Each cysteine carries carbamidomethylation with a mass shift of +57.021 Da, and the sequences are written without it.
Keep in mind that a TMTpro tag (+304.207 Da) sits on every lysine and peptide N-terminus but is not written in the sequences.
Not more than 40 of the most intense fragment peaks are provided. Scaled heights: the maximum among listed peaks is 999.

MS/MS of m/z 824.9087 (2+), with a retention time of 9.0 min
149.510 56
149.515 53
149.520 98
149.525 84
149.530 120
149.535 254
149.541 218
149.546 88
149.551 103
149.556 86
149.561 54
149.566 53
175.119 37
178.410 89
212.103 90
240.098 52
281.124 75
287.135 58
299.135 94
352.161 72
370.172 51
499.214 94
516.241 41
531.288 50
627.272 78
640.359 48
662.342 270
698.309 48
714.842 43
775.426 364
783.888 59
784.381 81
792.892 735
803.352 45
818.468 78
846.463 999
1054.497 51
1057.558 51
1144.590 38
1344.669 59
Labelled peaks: 803.352 = y(8); 662.342 = b(3); 775.426 = b(4); 846.463 = b(5); 1057.558 = b(7); 1144.590 = b(8); 1344.669 = b(10); 287.135 = y(3)-H2O; 818.468 = a(5); 281.124 = internal-PNS-H2O; 299.135 = internal-PNS; 370.172 = internal-APNS; 499.214 = internal-PNSAE; 627.272 = internal-PNSAEQ
Sequences that fit: {"NQDLAPNSAEQAS": "99%"}
PTMs: only the fixed ones; Theoretical neutral mass: 1647.8025 Da; Bond coverage: 6 of 12; Protein: Interleukin enhancer-binding factor 2 (ILF2, Q12905); Protein's organism: Homo sapiens; Precursor neutral mass: 1647.803 Da; Termini: one end was not made by the enzyme

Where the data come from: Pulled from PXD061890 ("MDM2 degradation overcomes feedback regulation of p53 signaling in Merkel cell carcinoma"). Sample organism: Homo sapiens. The study tests whether degrading MDM2 (KTX-049, KT-253) activates p53 more potently than inhibiting it (DS-3032) in Merkel cell carcinoma. In this dataset, virus-positive MCC cell lines MKL-1 and WaGa were treated in triplicate with DMSO, KTX-049 or DS-3032 for 1 or 24 h. Their proteomes were profiled by TMT multiplexing, with each run being one fraction of a cell-line plex. Peptides were generated by digestion with trypsin. Fragmentation was carried out by HCD, with Orbitrap Fusion Lumos as the instrument.